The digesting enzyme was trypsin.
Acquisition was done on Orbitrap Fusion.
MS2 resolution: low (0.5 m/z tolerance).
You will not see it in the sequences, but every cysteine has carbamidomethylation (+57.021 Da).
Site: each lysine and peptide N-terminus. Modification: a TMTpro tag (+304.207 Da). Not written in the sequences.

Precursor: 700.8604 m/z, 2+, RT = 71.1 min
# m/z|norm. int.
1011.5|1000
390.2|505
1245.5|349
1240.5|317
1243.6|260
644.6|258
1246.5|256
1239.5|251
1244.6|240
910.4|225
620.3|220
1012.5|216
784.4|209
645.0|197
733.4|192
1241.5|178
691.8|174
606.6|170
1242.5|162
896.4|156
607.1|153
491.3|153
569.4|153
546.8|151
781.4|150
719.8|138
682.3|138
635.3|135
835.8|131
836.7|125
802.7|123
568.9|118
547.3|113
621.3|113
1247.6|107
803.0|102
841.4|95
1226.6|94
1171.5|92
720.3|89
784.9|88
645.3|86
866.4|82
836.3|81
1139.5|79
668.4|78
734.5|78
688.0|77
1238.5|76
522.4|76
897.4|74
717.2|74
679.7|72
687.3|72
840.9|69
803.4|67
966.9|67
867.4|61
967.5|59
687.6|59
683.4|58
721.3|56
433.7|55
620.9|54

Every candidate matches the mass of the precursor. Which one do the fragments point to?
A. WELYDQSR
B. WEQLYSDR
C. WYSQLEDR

Pick A, WELYDQSR.

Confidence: almost certain, 99%
Assignments:
* 390.2 = y3
* 491.3 = b1
* 620.3 = b2
* 668.4 = y5
* 691.8 = precursor-H2O²⁺
* 733.4 = b3
* 734.5 = b3 isotope
* 781.4 = y6
* 896.4 = b4
* 897.4 = b4 isotope
* 910.4 = y7
* 1011.5 = b5
* 1012.5 = b5 isotope
* 1139.5 = b6
* 1226.6 = b7